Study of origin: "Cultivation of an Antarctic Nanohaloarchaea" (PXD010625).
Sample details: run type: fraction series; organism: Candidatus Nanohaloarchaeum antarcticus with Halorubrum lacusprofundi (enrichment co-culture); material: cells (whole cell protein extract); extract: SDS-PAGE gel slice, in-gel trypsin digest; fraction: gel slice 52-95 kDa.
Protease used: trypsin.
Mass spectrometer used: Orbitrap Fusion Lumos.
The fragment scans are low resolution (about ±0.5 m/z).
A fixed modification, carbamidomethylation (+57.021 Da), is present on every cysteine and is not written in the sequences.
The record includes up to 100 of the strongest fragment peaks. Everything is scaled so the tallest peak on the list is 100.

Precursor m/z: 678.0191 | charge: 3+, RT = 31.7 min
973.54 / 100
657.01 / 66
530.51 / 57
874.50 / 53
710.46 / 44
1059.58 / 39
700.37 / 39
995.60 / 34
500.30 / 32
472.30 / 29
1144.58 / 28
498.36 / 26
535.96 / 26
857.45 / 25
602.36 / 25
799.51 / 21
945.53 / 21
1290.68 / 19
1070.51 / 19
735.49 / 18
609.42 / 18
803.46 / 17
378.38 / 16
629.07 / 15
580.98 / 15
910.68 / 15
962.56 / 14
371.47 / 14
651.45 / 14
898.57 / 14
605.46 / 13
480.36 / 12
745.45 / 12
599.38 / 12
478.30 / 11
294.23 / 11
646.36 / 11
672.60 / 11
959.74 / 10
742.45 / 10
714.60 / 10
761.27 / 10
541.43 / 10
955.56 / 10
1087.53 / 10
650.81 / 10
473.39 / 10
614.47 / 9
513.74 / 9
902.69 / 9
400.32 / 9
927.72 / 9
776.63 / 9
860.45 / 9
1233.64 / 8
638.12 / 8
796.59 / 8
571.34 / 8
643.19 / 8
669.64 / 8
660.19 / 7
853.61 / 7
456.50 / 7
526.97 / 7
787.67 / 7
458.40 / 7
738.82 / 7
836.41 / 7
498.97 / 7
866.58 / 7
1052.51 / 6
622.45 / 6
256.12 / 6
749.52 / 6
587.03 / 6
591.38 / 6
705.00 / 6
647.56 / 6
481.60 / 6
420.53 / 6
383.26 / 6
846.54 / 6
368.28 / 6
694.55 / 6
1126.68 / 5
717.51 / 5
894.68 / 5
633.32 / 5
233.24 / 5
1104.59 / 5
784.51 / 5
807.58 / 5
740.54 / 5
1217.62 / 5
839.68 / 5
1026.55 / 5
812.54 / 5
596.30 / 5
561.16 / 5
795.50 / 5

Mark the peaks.
458.40 is y4 | 605.46 is y5 | 742.45 is y6 | 799.51 is y7 | 400.32 is y7 2+ | 962.56 is y8 | 1059.58 is y9 | 530.51 is y9 2+ | 902.69 is y16 2+ | 602.36 is y16 3+ | 803.46 is b7 | 874.50 is b8 | 973.54 is b9 | 1070.51 is b10 | 535.96 is b10 2+ | 1233.64 is b11 | 1290.68 is b12 | 714.60 is b13 2+ | 945.53 is y8-NH3 | 571.34 is b5-H2O | 857.45 is b8-NH3 | 955.56 is b9-H2O | 478.30 is b9-H2O 2+

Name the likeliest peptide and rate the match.
IDGFRVDAVPYGHM(ox)LVAR
Confidence in the match: 0.99

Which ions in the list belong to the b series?
b7, b8, b9, b10, b11, b12 and b13.

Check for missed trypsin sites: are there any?
1 left uncut: after R5.

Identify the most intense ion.
That's b9 at m/z 973.54, in other words the first 9 residues (IDGFRVDAV), charge 1+.